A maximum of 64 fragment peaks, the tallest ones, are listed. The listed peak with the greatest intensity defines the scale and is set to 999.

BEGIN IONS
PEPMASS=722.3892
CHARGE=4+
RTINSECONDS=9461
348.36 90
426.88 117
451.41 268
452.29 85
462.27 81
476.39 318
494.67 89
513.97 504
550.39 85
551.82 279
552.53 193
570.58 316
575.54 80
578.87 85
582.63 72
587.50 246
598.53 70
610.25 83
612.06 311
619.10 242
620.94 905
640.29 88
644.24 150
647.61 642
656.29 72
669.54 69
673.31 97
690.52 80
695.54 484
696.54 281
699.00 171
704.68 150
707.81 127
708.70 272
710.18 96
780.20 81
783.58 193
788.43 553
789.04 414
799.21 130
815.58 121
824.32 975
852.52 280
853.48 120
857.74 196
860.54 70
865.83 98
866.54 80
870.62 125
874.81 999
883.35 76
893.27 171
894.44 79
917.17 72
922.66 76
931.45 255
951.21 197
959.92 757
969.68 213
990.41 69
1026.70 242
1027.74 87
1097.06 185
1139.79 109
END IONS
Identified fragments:
y3^2	348.36
y1	451.41
y1 iso1	452.29
b7^2	513.97
b8^2	570.58
y8^2	587.50
y2	598.53
y15^3	640.29
y9^2	644.24
b10-18^2	647.61
b10^2	656.29
y16^3	673.31
y3	695.54
y3 iso1	696.54
y10^2	708.70
b4	783.58
y11^2	788.43
y12^2	824.32
b5-18	852.52
b5-18 iso1	853.48
b13^2	857.74
b5	870.62
y13^2	874.81
b14^2	893.27
y5 or y14^2	931.45
y15^2	959.92
b6	969.68
b7	1026.70
b7 iso1	1027.74
b8	1139.79
What it could be:
- [TMTpro]-SDIYSVGITAC[Carbamidomethyl]ELANGHVPFK[TMTpro] [near certain]
Modified residues: a TMTpro tag on the N-terminus, carbamidomethylation on C11 and a TMTpro tag on K21; Molecular formula: C117[13C]14H206N28[15N]4O38S; Calculated monoisotopic mass: 2885.5243 Da; Precursor mass error: +1.2 ppm; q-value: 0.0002; Protein match: STE20-related kinase adapter protein alpha (STRADA, Q7RTN6); Position in protein: 260-280; Order not shown by the fragments: S1-Y4, N15-V18

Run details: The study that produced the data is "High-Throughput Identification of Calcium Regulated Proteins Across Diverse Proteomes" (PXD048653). In terms of species, the sample is from Homo sapiens. Proteome integral solubility alteration (PISA) thermal stability assays were used to find proteins whose thermostability changes with calcium, across human cell lysate, yeast lysate and mouse mitochondria. In these runs, HEK293T lysates treated with EGTA, calcium, magnesium or calcium plus magnesium were heated over a 42-62 °C gradient, and the soluble fractions were TMTpro-multiplexed and fractionated. Protein digestion was performed with trypsin. Instrument used: Orbitrap Eclipse. Fragmentation used: CID. Fragments were measured at unit resolution, so match them within 0.5 m/z.